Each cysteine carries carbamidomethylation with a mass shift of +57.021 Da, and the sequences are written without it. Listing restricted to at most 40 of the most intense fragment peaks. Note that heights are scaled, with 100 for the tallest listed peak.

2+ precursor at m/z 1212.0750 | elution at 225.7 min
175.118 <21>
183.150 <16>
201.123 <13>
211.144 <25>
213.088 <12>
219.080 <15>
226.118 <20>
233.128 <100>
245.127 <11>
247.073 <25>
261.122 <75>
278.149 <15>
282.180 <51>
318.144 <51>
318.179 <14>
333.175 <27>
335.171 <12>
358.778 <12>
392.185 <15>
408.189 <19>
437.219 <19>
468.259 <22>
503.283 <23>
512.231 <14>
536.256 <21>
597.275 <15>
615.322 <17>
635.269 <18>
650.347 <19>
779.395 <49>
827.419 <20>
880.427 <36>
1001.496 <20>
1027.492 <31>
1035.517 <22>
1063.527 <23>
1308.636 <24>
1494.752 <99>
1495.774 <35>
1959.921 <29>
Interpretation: DMAGPYFFPLAWFTEFAVADK - 0.90
Error: +0.4 ppm; Measured neutral mass: 2422.135 Da
Peak identities:
y3 +ADK: 333.175
y5 +AV: 503.283
y6 +F: 650.347
y7 +E: 779.395
y8 +T: 880.427
y9 +F: 1027.492
y13: 1494.752
b2 +DM: 247.073
a2: 219.080
int. AGP: 226.118
int. PLA: 282.180
int. GPY: 318.144
int. FAV: 318.179
int. PYF: 408.189
int. PLAW: 468.259
int. PLAWF: 615.322

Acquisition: Species: Schistosoma mansoni. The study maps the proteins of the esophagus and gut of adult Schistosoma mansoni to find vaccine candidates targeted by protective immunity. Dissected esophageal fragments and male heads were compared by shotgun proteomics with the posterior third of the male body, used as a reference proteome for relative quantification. Recorded for this sample: material: male posterior third (back end); time: adult, 45 days after mouse infection; sex: male. Protein digestion was performed with trypsin.